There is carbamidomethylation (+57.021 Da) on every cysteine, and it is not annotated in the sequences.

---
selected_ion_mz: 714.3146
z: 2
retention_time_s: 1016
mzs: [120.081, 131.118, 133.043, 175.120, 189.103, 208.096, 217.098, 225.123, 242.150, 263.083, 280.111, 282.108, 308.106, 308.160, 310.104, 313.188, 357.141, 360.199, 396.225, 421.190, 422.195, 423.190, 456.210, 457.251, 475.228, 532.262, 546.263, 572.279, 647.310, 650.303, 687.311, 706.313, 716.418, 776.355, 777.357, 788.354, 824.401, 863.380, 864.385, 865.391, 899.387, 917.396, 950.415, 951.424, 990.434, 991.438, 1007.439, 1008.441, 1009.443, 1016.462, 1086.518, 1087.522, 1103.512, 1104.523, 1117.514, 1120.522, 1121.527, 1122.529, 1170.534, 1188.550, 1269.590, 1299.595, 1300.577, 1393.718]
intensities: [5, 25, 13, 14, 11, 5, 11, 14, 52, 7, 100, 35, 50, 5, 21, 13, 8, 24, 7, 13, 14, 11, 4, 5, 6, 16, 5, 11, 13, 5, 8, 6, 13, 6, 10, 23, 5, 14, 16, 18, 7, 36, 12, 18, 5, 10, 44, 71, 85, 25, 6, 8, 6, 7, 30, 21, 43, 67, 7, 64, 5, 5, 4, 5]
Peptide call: CFLGSSETADANR [very high]
Modified residues: only the fixed ones; Calculated mass: 1426.6147 Da; Precursor mass error: -0.0 ppm; Matched intensity: 28%
Fragment ions:
280.111	a2
308.106	b2
1007.439	y10
360.199	y3
1120.522	y11
863.380	y8
175.120	y1
421.190	b3
647.310	y6
133.043	a1
950.415	y9
423.190	y8-H2O++
475.228	y4
776.355	y7
120.081	imm F
546.263	y5

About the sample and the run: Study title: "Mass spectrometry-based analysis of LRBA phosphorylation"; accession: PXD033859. Species of origin: Mus musculus. Recorded for this sample: strain: HEK293T; extract: trypsin digest. Protease: trypsin. Measurements were performed with Orbitrap Fusion Lumos as the instrument.